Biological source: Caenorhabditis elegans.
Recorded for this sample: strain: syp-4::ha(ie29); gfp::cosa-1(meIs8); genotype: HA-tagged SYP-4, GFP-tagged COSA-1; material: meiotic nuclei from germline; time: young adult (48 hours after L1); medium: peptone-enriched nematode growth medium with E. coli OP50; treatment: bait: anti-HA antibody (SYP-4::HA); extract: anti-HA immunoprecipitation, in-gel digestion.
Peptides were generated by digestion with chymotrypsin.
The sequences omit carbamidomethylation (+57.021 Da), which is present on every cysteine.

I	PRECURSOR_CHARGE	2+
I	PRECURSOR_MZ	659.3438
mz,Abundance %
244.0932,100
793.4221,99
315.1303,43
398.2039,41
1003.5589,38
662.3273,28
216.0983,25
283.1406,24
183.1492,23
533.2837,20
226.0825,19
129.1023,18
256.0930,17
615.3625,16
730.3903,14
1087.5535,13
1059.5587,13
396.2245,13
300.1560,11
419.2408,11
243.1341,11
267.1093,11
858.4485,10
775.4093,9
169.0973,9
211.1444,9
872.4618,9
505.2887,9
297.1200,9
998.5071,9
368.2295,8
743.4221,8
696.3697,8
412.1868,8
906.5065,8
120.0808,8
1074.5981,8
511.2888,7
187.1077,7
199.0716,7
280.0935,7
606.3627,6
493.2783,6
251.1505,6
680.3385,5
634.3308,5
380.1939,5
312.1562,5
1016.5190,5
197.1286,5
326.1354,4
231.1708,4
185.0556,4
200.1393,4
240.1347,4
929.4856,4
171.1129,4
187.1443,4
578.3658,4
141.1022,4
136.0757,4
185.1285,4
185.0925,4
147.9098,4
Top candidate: NEAPLPGQIHEL, probability 0.99
Elemental formula: C58H92N16O19
Error: +0.4 ppm
Bond coverage: 7 of 11
Source protein: RNA helicase (ddx-17, Q9XUW5)
Species: Caenorhabditis elegans
Measured neutral mass: 1316.673 Da
Peak labels: b2 at 244.0932, y7 at 793.4221, b3 at 315.1303, y3 at 398.2039, y9 at 1003.5589, internal PGQIHE at 662.3273, a2 at 216.0983, internal PGQ at 283.1406, internal PL-CO at 183.1492, internal PGQIH at 533.2837, b2-H2O at 226.0825, internal LPGQ at 396.2245, y2-H2O at 243.1341, internal HE at 267.1093, y7-H2O at 775.4093, internal AP at 169.0973, internal PL at 211.1444, b3-H2O at 297.1200, y6 at 696.3697, b4 at 412.1868, y8 at 906.5065, y10 at 1074.5981, y4 at 511.2888, internal PLPGQI at 606.3627, y4-H2O at 493.2783, internal IH at 251.1505, y3-H2O at 380.1939, internal AP-CO at 141.1022